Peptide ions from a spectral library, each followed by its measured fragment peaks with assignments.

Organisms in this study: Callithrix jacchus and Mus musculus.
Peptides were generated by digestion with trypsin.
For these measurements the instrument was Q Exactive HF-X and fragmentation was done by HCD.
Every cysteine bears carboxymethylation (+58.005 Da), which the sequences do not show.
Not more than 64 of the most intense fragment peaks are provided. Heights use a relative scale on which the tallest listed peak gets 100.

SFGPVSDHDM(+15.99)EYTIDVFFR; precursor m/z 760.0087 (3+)
157.133=10
159.091=24
162.091=9
169.133=7 internal PV-CO
175.119=21 y(1)+
182.081=6
183.148=7
185.128=7
186.087=6
187.107=5 internal VS
187.143=19 internal TI-CO
197.128=6 internal PV
199.181=6
201.123=7 internal ID-CO
203.139=7
207.113=100 a(2)+
211.144=6
215.139=17 internal TI
226.118=7
228.135=6
229.118=6 internal ID
233.164=13
235.107=23 b(2)+
243.134=6
292.127=6 b(3)+
299.172=4
301.185=5
304.184=10
304.227=5
322.186=4 y(2)+
341.182=4 internal GPVS
359.155=8
416.221=7
430.191=13
469.253=9 y(3)+
512.249=5
568.327=25 y(4)+
569.323=7
662.283=4
683.351=29 y(5)+
742.384=5
796.437=16 y(6)+
809.350=12 b(8)-H2O+
812.457=15
896.383=5 b(16)-H2O++
897.482=22 y(7)+
898.469=10
922.429=10
955.424=5
959.513=8
984.386=7
990.485=7
990.952=5
1022.454=11 y(17)++
1051.467=7
1054.511=8
1055.498=4
1060.529=10 y(8)+
1061.513=5
1189.549=7
1190.536=11
1203.517=6
1272.616=4 y(10)-CH4SO+
1303.614=5
Estimated confidence: 0.99

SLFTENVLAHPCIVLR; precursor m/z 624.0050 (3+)
129.102=6
136.076=9
147.077=4
157.133=9
159.092=6
173.128=100 a(2)+
175.119=18 y(1)+
176.107=6
185.128=17
186.126=4
187.107=4
187.145=5
201.123=36 b(2)+
213.160=7
214.119=4
219.113=5
221.128=10
231.114=4
233.164=13
244.092=7
249.124=8
261.158=14
262.104=6
287.175=8
304.203=8
322.187=4 internal LAH
332.196=30
343.161=5 internal ENV
345.140=9 internal TEN
402.215=6
417.285=6
419.239=7 internal LAHP
431.266=4
444.208=5 internal TENV
445.282=6
448.246=4 y(7)++
492.207=4 internal FTEN
540.301=5 y(9)++
615.362=20
616.364=22
702.391=36
703.396=51
711.379=4 y(12)++
711.878=4 y(12)++ iso1
758.422=46 y(6)+
761.905=5 y(13)++
773.433=4
774.372=5 b(7)-NH3+
800.325=9
801.318=4
801.466=20
802.464=40
821.484=4
835.440=5 y(14)++
835.938=6 y(14)++ iso1
848.382=4
895.480=27 y(7)+
899.381=5
914.539=5
915.545=16
966.519=24 y(8)+
1062.616=9
1079.603=19 y(9)+
1178.657=4
Estimated confidence: 0.99